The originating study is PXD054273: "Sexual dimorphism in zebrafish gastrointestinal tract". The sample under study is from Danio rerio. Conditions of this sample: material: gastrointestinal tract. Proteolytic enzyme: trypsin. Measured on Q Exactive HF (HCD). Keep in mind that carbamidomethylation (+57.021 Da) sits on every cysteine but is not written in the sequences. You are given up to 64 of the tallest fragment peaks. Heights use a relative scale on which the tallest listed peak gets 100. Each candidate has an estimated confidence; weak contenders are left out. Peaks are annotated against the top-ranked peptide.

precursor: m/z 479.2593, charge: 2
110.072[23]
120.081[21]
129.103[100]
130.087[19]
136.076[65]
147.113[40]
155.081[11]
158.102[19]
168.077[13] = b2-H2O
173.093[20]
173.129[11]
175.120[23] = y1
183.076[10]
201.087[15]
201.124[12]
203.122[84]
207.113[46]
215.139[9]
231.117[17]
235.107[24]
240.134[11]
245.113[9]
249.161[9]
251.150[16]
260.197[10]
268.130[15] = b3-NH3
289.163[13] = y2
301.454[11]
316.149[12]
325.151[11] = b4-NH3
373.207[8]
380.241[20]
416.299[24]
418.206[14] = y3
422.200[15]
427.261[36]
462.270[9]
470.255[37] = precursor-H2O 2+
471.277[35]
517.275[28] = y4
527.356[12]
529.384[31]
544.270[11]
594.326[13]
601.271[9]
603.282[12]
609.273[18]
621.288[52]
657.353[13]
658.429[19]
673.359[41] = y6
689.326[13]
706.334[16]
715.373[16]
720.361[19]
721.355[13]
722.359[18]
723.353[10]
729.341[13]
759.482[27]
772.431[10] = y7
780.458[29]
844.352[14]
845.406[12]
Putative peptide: QGVGVVENR
Estimated probability: 90%
PTMs: none
Matched intensity: 15%
Backbone bonds with an ion: 6 of 8
Protein match: Si:ch211-119e14.1 (si:ch211-119e14.1, A0A0R4IFY5)
Observed mass: 956.504 Da